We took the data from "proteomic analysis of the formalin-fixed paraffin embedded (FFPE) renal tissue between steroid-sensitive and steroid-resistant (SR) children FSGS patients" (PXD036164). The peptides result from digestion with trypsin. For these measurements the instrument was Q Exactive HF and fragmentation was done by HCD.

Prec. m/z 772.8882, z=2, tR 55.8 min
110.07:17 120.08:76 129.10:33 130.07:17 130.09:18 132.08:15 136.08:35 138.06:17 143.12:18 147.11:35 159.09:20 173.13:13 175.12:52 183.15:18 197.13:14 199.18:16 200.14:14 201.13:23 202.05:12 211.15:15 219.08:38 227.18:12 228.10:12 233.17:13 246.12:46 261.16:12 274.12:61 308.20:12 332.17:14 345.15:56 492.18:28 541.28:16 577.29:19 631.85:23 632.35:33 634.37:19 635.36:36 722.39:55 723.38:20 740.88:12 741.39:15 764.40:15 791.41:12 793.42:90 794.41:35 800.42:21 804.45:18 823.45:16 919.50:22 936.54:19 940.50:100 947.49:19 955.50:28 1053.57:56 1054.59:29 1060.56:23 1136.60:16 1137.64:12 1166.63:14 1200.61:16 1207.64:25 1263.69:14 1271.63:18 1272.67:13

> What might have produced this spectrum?
SWAM(+15.99)LFASGGFQVK
Est. probability: 0.99
Close rivals: nothing close

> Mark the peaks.
940.50 = y9; 793.42 = y8; 120.08 = immonium F; 274.12 = b2; 345.15 = b3; 1053.57 = y10; 722.39 = y7; 246.12 = a2; 219.08 = internal-AM(+15.99); 635.36 = y6; 147.11 = y1; 129.10 = y1-H2O; 159.09 = immonium W; 1271.63 = y12; 130.09 = y1-NH3; 541.28 = b5-CH4SO; 1200.61 = y11; 741.39 = prec-CH4SO++ 13C; 332.17 = internal-AM(+15.99)L; 740.88 = prec-CH4SO++; 261.16 = internal-LF